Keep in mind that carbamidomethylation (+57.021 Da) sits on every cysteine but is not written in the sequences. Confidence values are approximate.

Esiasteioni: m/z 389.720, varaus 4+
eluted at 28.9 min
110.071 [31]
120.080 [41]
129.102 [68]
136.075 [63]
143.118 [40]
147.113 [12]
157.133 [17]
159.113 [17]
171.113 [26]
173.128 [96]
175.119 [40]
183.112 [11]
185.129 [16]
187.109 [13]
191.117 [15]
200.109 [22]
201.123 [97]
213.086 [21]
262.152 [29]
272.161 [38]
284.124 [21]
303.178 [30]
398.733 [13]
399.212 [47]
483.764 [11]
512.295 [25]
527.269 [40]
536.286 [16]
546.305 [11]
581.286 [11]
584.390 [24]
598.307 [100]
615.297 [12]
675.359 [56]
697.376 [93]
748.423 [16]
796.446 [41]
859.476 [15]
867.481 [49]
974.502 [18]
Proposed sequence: DLKKPDAIYLHSR
How sure: confident
Chemical formula: C70H114N20O20; Calculated mass: 1554.8518 Da; Bonds covered: 8 of 12; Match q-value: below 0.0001; Taxon: Toxoplasma gondii; Neutral mass: 1554.851 Da; Order taken from the database: D1-K4, A7-I8
Labelled peaks:
- 201.123: a2
- 697.376: b6
- 136.075: Imm-Y
- 675.359: y5
- 399.212: y3
- 175.119: y1
- 527.269: y9-H2O(2+)
- 110.071: Imm-H
- 262.152: y2
- 512.295: y4
- 200.109: y3(2+)
- 284.124: PDA internal
- 213.086: PD internal
- 974.502: y8
- 157.133: AI-CO internal
- 536.286: y9(2+)
- 185.129: AI internal
- 859.476: y7

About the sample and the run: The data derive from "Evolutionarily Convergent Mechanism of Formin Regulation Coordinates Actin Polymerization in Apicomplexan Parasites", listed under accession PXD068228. This sample is of Toxoplasma gondii ME49 origin. Sample conditions: strain: ME49; extract: in-gel tryptic digest. Peptides were generated by digestion with trypsin. Analysis was carried out on Orbitrap Eclipse.